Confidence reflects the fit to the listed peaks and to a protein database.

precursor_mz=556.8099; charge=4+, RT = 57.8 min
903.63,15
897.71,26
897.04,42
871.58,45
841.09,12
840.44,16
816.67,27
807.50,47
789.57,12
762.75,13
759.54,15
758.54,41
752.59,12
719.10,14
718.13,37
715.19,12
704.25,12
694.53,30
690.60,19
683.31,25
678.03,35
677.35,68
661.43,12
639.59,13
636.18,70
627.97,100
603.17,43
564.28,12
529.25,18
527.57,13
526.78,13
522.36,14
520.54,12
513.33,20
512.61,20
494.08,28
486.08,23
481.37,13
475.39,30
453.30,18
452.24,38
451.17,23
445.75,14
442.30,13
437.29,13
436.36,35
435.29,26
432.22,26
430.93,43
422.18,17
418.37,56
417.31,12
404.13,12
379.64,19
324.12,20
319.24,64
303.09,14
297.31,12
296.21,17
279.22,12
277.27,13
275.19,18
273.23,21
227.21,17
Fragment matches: 319.24 is y3; 418.37 is b1; 432.22 is y4; 452.24 is y13^3+; 475.39 is b2; 603.17 is y18^3+; 627.97 is y12^2+; 677.35 is y13^2+; 715.19 is b11^2+; 758.54 is b5; 759.54 is b5 M+1; 762.75 is y15^2+; 840.44 is b14^2+; 871.58 is b6; 897.04 is b15^2+
Candidate: (itraq8)-IGPEGLVTEVEHGGILGSR
Assignment confidence: secure, 99%
PTMs: an iTRAQ 8-plex tag on the N-terminus
Chemical formula: C90[13C]7H162N27[15N]O31
Error: -2.7 ppm
Matched intensity: 38%
Bond coverage: 10 of 18
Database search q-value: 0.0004

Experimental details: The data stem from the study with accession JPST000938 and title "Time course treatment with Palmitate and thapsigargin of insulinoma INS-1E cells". The sample under study is from Rattus rattus. Sample conditions: material: INS-1E insulinoma cells; strain: INS-1E. Cleaved with trypsin. Fragmentation was carried out by CID, with LTQ Orbitrap Velos as the instrument. Fragment m/z values are accurate only to about 0.5.